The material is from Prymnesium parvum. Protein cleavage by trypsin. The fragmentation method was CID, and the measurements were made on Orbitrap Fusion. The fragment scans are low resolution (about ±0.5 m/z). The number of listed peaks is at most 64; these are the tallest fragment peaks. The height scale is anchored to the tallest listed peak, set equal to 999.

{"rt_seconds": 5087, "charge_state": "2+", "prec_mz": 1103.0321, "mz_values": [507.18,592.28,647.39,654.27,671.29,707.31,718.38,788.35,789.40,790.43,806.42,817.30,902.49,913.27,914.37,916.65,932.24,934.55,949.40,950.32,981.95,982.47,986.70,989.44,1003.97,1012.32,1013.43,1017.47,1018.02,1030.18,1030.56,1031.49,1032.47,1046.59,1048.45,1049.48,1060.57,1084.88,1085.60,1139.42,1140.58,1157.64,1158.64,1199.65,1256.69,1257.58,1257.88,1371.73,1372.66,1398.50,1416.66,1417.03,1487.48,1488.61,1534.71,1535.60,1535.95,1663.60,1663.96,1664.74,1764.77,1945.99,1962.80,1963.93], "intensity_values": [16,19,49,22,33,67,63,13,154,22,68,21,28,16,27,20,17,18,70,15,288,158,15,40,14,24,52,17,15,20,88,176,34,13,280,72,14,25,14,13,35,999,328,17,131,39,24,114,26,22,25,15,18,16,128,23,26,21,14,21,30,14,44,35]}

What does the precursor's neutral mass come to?
2204.050 Da [(m/z − 1.00728) × 2].

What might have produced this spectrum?
NGAPTTEYDVPASIAANSDIAK
Conf.: 0.99
Also possible: n/a

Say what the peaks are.
y12	1157.64
y12+i	1158.64
y19²⁺	981.95
b10	1048.45
b10-NH3	1031.49
y8	789.40
y13	1256.69
y15	1534.71
y14	1371.73
b10-H2O	1030.56
b10+i	1049.48
b9	949.40
a8	806.42
y7	718.38
y6	647.39
y10	989.44
y13+i	1257.58
y12-NH3	1140.58
b10-NH3+i	1032.47
b7	671.29
y17	1764.77
y9	902.49
y14+i	1372.66
b14	1416.66
y15+i	1535.60
b7-NH3	654.27
y8+i	790.43
b8-NH3	817.30
b9+i	950.32

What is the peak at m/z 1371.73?
The ion y14 accounts for m/z 1371.73: the last 14 residues (DVPASIAANSDIAK), charge 1+.

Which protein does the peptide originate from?
Uncharacterized protein (AB1Y20_019981, A0AB34JTT7), residues 826 to 847.

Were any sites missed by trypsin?
No missed cleavages.

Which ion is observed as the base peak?
For m/z 1157.64, the assignment is y12: the last 12 residues (PASIAANSDIAK), charge 1+.